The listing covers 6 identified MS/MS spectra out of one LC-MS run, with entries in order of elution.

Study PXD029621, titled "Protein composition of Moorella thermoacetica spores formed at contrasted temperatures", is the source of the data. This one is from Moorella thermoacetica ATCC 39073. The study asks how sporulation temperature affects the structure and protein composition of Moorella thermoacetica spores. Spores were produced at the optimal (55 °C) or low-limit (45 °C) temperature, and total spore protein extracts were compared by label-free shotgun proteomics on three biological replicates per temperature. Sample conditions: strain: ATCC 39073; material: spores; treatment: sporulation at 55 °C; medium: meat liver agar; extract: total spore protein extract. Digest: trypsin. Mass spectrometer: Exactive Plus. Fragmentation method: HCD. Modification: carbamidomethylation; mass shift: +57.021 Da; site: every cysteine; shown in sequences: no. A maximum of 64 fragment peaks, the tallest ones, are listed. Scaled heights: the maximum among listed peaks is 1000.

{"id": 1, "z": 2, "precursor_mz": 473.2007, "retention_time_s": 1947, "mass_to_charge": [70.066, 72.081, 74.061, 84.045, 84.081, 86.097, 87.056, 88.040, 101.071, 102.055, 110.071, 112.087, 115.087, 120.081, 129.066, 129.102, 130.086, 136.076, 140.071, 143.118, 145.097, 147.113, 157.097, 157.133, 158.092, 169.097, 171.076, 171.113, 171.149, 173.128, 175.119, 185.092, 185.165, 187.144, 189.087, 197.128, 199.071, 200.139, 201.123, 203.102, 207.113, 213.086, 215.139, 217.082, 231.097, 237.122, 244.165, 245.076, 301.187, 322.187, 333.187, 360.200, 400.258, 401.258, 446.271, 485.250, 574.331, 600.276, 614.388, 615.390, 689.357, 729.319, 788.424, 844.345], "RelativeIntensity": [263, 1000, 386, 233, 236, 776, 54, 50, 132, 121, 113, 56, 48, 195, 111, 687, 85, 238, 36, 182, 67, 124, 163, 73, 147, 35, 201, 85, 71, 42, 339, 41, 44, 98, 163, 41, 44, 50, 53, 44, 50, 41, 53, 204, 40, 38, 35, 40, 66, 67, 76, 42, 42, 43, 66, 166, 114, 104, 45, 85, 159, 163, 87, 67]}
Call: TDEDYFR (confidence 0.99)
Modifications: none
Fragment matches: {"74.061": "a1", "84.045": "Imm-E-18", "88.040": "Imm-D", "102.055": "Imm-E", "112.087": "Imm-R-17", "120.081": "Imm-F", "136.076": "Imm-Y", "158.092": "y1-17", "175.119": "y1", "189.087": "a2", "199.071": "b2-18", "217.082": "b2", "322.187": "y2", "485.250": "y3", "600.276": "y4", "729.319": "y5", "844.345": "y6"}

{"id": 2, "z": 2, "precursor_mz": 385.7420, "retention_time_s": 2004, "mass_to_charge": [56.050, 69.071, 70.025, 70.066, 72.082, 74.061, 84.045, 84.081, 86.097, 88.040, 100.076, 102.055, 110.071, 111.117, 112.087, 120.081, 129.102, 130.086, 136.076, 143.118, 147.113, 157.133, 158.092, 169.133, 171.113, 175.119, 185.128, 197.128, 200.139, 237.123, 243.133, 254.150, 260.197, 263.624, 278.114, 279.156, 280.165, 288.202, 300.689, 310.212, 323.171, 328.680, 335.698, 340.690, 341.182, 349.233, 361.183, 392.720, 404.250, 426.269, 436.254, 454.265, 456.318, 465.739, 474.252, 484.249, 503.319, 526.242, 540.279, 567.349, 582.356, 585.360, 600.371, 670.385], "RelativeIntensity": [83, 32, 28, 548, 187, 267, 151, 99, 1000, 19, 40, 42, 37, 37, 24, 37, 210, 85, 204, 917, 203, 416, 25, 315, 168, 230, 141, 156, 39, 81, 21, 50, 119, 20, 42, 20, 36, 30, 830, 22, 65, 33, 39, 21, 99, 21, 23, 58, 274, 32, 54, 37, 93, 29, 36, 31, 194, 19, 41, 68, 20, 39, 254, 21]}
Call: GLPVGSIK (confidence 0.98)
Modifications: none
Protein's organism: Moorella thermoacetica
Fragment matches: {"70.066": "Imm-P", "72.082": "Imm-V", "84.081": "Imm-K-17", "86.097": "Imm-L/I", "129.102": "y1-18", "130.086": "y1-17", "143.118": "a2", "147.113": "y1", "169.133": "int PV-28", "171.113": "b2", "197.128": "int PV", "254.150": "int PVG", "260.197": "y2", "300.689": "y6(2+)", "310.212": "int LPV", "341.182": "int PVGS", "404.250": "y4", "454.265": "int PVGSI", "503.319": "y5", "582.356": "y6-18", "600.371": "y6"}

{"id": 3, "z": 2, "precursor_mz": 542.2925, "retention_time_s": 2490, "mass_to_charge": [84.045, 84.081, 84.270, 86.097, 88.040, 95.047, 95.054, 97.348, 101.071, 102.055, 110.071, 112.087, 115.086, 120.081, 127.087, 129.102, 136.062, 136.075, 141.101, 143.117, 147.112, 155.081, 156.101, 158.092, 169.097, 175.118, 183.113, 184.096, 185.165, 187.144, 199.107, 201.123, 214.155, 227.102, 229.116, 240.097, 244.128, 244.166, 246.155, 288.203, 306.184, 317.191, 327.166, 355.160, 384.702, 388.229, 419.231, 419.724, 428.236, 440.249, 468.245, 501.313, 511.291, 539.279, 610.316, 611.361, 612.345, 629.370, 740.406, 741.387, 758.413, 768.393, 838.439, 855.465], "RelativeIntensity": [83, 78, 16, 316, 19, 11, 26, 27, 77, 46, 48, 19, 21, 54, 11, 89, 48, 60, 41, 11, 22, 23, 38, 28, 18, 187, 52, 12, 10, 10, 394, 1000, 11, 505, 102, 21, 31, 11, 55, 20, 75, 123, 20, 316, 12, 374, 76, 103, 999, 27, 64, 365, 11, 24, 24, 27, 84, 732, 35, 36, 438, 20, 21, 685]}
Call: DIPEQLAAAR (confidence 0.99)
Modifications: none
Fragment matches: {"84.045": "Imm-E-18", "86.097": "Imm-L/I", "88.040": "a1", "101.071": "Imm-Q", "102.055": "Imm-E", "112.087": "Imm-R-17", "158.092": "y1-17", "175.118": "y1", "199.107": "int PE-28", "201.123": "a2", "227.102": "int PE", "229.116": "b2", "246.155": "y2", "317.191": "y3", "355.160": "int PEQ", "388.229": "y4", "419.231": "y8-18(2+)", "419.724": "y8-17(2+)", "428.236": "y8(2+)", "468.245": "int IPEQ", "501.313": "y5", "539.279": "int PEQLA", "610.316": "int PEQLAA", "612.345": "y6-17", "629.370": "y6", "740.406": "y7-18", "741.387": "y7-17", "758.413": "y7", "855.465": "y8"}

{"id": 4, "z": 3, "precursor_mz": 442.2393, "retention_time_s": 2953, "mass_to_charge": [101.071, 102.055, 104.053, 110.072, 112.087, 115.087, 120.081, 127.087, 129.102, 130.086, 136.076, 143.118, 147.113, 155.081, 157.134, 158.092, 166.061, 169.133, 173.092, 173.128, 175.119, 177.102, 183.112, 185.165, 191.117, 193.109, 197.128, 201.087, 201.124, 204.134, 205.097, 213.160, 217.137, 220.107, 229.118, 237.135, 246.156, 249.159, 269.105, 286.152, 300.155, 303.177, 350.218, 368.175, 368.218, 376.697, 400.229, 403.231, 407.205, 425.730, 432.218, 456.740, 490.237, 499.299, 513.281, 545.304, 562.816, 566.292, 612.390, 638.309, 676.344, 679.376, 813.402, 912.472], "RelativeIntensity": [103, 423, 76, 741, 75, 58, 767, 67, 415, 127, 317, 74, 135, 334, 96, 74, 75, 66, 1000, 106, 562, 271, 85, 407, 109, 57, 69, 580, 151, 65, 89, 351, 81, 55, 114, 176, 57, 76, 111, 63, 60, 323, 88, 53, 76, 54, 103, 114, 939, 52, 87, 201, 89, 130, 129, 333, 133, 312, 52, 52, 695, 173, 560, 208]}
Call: AEVLVHMLEQR (confidence 0.99)
Modifications: none
Fragment matches: {"101.071": "Imm-Q", "102.055": "Imm-E", "104.053": "Imm-M", "110.072": "Imm-H", "112.087": "Imm-R-17", "158.092": "y1-17", "173.092": "a2", "175.119": "y1", "185.165": "int VL-28", "201.087": "b2", "201.124": "int EV-28", "213.160": "int VL", "229.118": "int EV", "237.135": "int VH", "269.105": "int HM", "286.152": "y2-17", "300.155": "b3", "303.177": "y2", "350.218": "int LVH", "368.175": "int VHM", "407.205": "y6(2+)", "432.218": "y3", "456.740": "y7(2+)", "513.281": "y8(2+)", "545.304": "y4", "562.816": "y9(2+)", "676.344": "y5", "813.402": "y6", "912.472": "y7"}

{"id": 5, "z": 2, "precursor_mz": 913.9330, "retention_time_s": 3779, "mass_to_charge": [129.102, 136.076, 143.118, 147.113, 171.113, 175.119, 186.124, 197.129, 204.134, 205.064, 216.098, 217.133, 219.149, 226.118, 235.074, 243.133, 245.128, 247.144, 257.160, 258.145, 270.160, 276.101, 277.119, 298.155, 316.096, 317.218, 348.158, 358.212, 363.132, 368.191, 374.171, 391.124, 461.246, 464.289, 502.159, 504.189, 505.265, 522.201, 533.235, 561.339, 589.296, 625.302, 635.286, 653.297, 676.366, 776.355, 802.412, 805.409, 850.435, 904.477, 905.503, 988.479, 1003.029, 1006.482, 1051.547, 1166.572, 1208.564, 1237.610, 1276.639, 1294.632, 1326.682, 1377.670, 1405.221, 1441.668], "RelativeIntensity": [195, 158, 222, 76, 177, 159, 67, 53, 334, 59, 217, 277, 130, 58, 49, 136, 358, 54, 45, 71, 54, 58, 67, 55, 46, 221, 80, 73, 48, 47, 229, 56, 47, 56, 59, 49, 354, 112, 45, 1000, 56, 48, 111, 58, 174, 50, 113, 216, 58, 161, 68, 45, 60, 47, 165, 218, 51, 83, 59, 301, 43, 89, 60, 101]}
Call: GISQM(+15.99)GADFVEDPFLGK (confidence 0.99)
Modifications: oxidation on M5
Fragment matches: {"129.102": "y1-18", "143.118": "a2", "147.113": "y1", "171.113": "b2", "186.124": "y2-18", "204.134": "y2", "205.064": "int M(+15.99)G", "216.098": "int SQ", "217.133": "int PF-28", "219.149": "int FV-28", "245.128": "int PF", "247.144": "int FV", "258.145": "b3", "276.101": "int QM(+15.99)", "317.218": "y3", "358.212": "int PFL", "363.132": "int SQM(+15.99)", "368.191": "b4-18", "464.289": "y4", "533.235": "b5", "561.339": "y5", "676.366": "y6", "776.355": "y14-18(2+)", "805.409": "y7", "904.477": "y8", "1051.547": "y9", "1166.572": "y10", "1237.610": "y11", "1294.632": "y12", "1377.670": "y13-64", "1441.668": "y13"}

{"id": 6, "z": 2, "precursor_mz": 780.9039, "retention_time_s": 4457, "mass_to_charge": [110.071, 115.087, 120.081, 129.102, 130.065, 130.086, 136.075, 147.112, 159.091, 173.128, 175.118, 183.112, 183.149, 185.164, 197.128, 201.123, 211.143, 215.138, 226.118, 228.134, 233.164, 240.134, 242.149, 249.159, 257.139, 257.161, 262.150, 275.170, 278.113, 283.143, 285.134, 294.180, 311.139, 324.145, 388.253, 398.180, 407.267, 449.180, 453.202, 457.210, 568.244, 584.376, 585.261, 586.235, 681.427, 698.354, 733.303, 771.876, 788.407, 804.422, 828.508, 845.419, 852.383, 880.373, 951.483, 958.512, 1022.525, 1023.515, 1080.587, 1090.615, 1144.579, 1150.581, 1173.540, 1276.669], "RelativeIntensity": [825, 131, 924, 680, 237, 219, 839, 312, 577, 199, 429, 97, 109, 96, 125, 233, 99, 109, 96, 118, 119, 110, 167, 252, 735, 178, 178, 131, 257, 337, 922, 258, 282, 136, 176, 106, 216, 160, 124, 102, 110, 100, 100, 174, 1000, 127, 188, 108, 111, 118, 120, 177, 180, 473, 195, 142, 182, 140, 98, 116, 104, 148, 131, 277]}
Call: HFWDFFPPVIQK (confidence 0.99)
Modifications: none
Fragment matches: {"110.071": "Imm-H", "120.081": "Imm-F", "129.102": "y1-18", "130.086": "y1-17", "147.112": "y1", "159.091": "Imm-W", "197.128": "int PV", "242.149": "int IQ", "257.139": "a2", "257.161": "y2-18", "275.170": "y2", "285.134": "b2", "294.180": "int PPV", "388.253": "y3", "449.180": "int FWD", "453.202": "b3-18", "584.376": "y5", "586.235": "b4", "681.427": "y6", "733.303": "b5", "852.383": "a6", "880.373": "b6", "1173.540": "b9", "1276.669": "y10"}